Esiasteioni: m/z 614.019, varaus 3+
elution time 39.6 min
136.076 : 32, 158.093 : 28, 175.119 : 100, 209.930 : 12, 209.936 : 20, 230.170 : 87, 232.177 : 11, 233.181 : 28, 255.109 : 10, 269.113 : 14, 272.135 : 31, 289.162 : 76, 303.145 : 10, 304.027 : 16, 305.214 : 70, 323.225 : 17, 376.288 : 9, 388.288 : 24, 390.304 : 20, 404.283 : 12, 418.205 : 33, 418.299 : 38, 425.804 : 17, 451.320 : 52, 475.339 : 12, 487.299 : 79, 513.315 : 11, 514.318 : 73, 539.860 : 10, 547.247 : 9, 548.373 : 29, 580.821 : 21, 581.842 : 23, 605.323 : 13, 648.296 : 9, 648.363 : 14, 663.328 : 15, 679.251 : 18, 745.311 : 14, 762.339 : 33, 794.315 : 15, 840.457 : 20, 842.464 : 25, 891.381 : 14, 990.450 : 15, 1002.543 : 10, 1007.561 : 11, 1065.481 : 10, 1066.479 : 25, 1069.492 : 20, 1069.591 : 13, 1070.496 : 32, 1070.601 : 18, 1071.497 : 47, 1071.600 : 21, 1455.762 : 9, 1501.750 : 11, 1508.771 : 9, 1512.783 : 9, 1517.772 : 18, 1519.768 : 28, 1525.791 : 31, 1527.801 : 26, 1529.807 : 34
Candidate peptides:
- [+304.2071]-IK[+304.2071]VENTEENR 99%
Monoisotopic mass: 1839.0347 Da; Bonds covered: 9 of 9; Protein match: Fructose-bisphosphate aldolase B (Aldob, P00884); Location: 47-56; Protein's organism: Rattus norvegicus; Neutral mass: 1839.035 Da; Order not fixed by the main ion series: none
Peak labels: 175.119 y1, 289.162 y2, 418.205 y3, 547.247 y4, 648.296 y5, 762.339 y6, 891.381 y7, 990.450 y8, 418.299 b1, 425.804 b2^2, 475.339 b3^2, 539.860 b4^2, 158.093 y1-NH3, 272.135 y2-NH3, 745.311 y6-NH3, 390.304 a1, 305.214 cleaved tag

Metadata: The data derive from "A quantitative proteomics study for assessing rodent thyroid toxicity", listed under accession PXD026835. Biological source: Rattus norvegicus. The peptides come from proteins digested with trypsin. Measured on Q Exactive HF (HCD).